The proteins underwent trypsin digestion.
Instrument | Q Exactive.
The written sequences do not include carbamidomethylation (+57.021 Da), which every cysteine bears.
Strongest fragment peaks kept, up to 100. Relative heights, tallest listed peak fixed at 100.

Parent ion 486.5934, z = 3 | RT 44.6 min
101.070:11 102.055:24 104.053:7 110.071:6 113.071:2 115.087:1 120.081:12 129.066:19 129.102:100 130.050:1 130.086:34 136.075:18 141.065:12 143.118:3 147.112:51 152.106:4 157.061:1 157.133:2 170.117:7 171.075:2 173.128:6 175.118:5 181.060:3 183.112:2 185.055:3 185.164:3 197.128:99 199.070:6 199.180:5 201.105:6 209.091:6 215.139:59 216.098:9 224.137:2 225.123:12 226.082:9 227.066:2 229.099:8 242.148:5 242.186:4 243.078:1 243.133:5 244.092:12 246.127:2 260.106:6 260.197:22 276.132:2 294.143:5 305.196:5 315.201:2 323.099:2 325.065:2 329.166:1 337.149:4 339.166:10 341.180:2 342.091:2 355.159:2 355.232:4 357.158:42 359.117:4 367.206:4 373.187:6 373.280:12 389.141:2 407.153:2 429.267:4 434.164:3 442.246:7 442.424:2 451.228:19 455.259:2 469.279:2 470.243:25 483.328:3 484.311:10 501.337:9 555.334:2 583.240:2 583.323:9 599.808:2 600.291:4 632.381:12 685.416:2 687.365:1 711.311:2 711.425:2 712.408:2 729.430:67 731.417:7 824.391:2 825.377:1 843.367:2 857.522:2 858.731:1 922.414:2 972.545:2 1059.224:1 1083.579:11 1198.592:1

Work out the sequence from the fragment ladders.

The neutral mass calculated from the precursor m/z 486.5934 and charge 3+ is 1456.758 Da.

y ions read from the C-terminal end; the starting point is water plus a proton (19.018):
y1 147.112: +128.094 = K
y2 260.197: +113.085 = L/I
y3 373.280: +113.083 = L/I
y4 501.337: +128.057 = Q
y5 632.381: +131.044 = M
y6 729.430: +97.049 = P
y7 857.522: +128.092 = K
y8 972.545: +115.023 = D
From the last y ion to the intact peptide (MH+): 485.22 = an unresolved gap

From these steps alone: [gap 485.22]DKPMQLLK. Leu and Ile weigh the same, so both are written L.

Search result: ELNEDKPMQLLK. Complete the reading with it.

Gap 485.22 -> ELNE (485.212)
Calculated mass 1456.760 Da; observed 1456.758 Da.

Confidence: 0.99
Annotation:
147.112 → y1
260.197 → y2
373.280 → y3
501.337 → y4
632.381 → y5
729.430 → y6
857.522 → y7
429.267 → y7++
972.545 → y8
243.133 → b2
129.102 → y1-H2O
130.086 → y1-NH3
242.186 → y2-H2O
483.328 → y4-H2O
484.311 → y4-NH3
712.408 → y6-NH3
1083.579 → y9-H2O
599.808 → y10-NH3++
225.123 → b2-H2O
339.166 → b3-H2O
583.240 → b5-H2O
102.055 → a1
215.139 → a2
341.180 → int(DKP)
355.232 → int(QLL)
357.158 → int(PMQ)
359.117 → int(NED)
373.187 → int(MQL)
470.243 → int(PMQL)
583.323 → int(PMQLL)
101.070 → Q immonium
104.053 → M immonium